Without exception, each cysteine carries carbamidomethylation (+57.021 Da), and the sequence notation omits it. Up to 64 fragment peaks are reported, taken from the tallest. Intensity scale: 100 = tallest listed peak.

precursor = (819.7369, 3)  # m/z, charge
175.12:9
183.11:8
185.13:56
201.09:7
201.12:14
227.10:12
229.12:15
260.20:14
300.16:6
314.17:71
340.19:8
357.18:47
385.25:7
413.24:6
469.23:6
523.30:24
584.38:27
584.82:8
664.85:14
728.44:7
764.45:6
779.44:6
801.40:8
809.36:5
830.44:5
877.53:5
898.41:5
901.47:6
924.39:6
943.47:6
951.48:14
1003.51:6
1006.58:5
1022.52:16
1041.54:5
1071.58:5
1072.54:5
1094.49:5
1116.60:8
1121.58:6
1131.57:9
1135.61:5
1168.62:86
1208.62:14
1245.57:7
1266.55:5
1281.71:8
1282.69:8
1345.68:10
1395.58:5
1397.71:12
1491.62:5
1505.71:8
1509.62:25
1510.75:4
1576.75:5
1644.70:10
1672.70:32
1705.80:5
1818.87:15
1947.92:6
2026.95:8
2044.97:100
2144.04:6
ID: LAEVPELEACHSVAGDENYILK
Probability correct: 99%
Next best: nothing close
Formula: C107H169N27O37S; Share of listed intensity explained: 50%; Backbone bonds with an ion: 15 of 21; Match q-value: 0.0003; From protein: Leucine-responsive regulatory protein (lrp1, A0ABY3YSM9); Protein positions: 84-105; Organism: Streptomyces rimosus
Assigned peaks:
ion	m/z
b2	185.13
int AE	201.09
int EV-CO	201.12
int PE	227.10
int EV	229.12
y2	260.20
int AEV	300.16
b3	314.17
int PEL	340.19
a4	385.25
b4	413.24
int PELE	469.23
y6	779.44
y8	951.48
y9	1022.52
y19²⁺	1072.54
y10	1121.58
y11	1208.62
y12	1345.68
y13	1505.71
y14	1576.75
y15	1705.80
y16	1818.87
y17	1947.92
y18-H2O	2026.95
y18	2044.97
y19	2144.04

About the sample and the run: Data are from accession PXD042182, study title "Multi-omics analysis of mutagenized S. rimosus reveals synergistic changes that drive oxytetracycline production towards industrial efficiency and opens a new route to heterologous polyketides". Material from Streptomyces rimosus subsp. rimosus was analysed. The sample: material: cells. Enzymatic digestion was performed using trypsin. Spectrometer: Q Exactive HF. Charge deconvolution was applied to those fragments whose charge was readable.